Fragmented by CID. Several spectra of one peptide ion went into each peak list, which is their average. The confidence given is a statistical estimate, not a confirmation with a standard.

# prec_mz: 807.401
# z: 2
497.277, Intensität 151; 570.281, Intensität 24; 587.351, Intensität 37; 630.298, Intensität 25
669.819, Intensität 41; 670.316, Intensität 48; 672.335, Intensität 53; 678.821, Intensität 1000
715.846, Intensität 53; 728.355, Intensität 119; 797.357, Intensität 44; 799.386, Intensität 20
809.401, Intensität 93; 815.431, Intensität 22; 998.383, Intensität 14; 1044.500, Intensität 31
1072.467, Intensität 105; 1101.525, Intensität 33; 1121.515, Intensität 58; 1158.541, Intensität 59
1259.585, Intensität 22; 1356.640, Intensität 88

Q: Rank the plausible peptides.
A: {"SAVPTGGGGDNNPMLVK": "very high"}

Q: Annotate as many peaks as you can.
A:
m/z 570.281: b7+
m/z 587.351: y5+
m/z 630.298: y13++
m/z 669.819: y14-H2O++
m/z 670.316: y14-NH3++
m/z 678.821: y14++
m/z 728.355: y15++
m/z 815.431: y7+
m/z 1044.500: y10+
m/z 1101.525: y11+
m/z 1158.541: y12+
m/z 1259.585: y13+
m/z 1356.640: y14+

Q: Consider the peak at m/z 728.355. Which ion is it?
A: Ion: y15++. m/z: 728.355. Corresponds to the last 15 residues (VPTGGGGDNNPMLVK), charge 2+.

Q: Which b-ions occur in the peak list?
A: b7.

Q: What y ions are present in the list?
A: y5, y7, y10, y11, y12, y13, y14 and y15.

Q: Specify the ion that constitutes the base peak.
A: Identity of m/z 678.821: y14++ - the last 14 residues (PTGGGGDNNPMLVK), charge 2+.